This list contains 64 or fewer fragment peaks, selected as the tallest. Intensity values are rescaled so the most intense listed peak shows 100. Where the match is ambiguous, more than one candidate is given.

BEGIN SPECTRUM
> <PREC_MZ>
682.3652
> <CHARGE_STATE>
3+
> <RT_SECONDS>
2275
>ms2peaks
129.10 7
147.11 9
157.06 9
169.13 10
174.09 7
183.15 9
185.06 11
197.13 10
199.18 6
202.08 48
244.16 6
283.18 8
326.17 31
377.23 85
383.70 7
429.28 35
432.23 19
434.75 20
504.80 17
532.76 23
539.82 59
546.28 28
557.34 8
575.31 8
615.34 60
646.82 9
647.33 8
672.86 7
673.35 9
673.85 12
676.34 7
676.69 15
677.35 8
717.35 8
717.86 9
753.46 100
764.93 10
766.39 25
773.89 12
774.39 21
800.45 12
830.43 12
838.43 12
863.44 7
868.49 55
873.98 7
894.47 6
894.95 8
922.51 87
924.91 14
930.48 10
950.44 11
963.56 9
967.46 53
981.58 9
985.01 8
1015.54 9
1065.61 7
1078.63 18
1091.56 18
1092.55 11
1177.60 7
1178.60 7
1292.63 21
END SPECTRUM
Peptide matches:
- SNPFAHLAEPLDPVQPGKK, almost certain
Mods: none
Mass error: -0.2 ppm
Explained intensity: 72%
Precursor neutral mass: 2044.074 Da
Peak assignments: 147.11 -> y1 +K, 429.28 -> y4 +PGK, 557.34 -> y5 +Q, 753.46 -> y7 +PV, 377.23 -> y7++, 868.49 -> y8 +D, 434.75 -> y8++, 981.58 -> y9 +L, 1078.63 -> y10 +P, 539.82 -> y10++, 764.93 -> y14++, 800.45 -> y15++ +A, 873.98 -> y16++ +F, 922.51 -> y17++ +P, 615.34 -> y17+++, 202.08 -> b2 +SN, 838.43 -> b8, 967.46 -> b9 +E, 532.76 -> b10++ +P, 1177.60 -> b11 +L, 1292.63 -> b12 +D, 646.82 -> b12++, 129.10 -> y1-H2O, 963.56 -> y9-H2O, 185.06 -> b2-NH3, 950.44 -> b9-NH3, 174.09 -> a2, 676.69 -> precursor-NH3+++, 169.13 -> int(PV-CO), 197.13 -> int(PV), 283.18 -> int(PGK), 326.17 -> int(PLD), 1178.60 -> b11 isotope

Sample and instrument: Sample details: run type: standard. Precursors were fragmented using HCD. Material: synthetic peptides.